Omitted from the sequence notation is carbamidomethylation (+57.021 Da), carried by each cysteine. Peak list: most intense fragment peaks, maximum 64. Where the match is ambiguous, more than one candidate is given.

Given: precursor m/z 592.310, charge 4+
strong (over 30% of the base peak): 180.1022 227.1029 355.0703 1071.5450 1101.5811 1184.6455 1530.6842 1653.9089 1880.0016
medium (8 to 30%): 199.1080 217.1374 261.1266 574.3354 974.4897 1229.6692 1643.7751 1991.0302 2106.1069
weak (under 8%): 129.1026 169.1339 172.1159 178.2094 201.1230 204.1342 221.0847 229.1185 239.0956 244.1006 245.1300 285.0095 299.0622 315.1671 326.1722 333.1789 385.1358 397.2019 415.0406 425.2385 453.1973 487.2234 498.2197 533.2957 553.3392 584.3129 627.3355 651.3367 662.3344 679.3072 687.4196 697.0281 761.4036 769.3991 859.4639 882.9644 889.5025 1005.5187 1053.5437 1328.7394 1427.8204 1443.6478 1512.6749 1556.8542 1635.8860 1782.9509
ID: LM(ox)PEPEPEVVKPDKVESIEGK (prob. 0.99)
PTMs: oxidation on M2
Formula: C104H172N24O36S
Explained intensity: 44%
Bond coverage: 15 of 20
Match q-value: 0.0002
Protein: Large ribosomal subunit protein mL45 (LOC113502049, A0A7E5WFN2)
Location: 288-308
Order not shown by the fragments: L1-M2, P3-E4, P12-D13, S17-I18, G20-K21
Peak assignments: 204.1342 y2; 333.1789 y3; 533.2957 y5; 662.3344 y6; 761.4036 y7; 889.5025 y8; 1101.5811 y10; 1229.6692 y11; 1328.7394 y12; 1427.8204 y13; 1556.8542 y14; 1653.9089 y15; 1782.9509 y16; 1880.0016 y17; 627.3355 y17^3; 2106.1069 y19; 1053.5437 y19^2; 261.1266 b2; 487.2234 b4; 129.1026 y1-18; 315.1671 y3-18; 1635.8860 y15-18; 882.9644 y16-18^2; 1991.0302 y18-18; 974.4897 b9-64; 326.1722 internal PEV; 425.2385 internal PEVV; 453.1973 internal PEPE; 651.3367 internal PEPEVV

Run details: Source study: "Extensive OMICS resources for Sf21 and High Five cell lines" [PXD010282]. Species listed for the study: Spodoptera frugiperda and Trichoplusia ni. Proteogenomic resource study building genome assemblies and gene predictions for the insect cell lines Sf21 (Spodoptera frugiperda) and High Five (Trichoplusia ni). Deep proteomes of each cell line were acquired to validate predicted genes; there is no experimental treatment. Sample details: strain: High Five; material: cells; extract: tryptic peptides, high pH reversed-phase prefractionated; method: MaxQuant Andromeda peak list, HCD FTMS. Cleavage enzyme: trypsin. Fragment m/z values are singly charged equivalents where a charge could be assigned, and as recorded otherwise.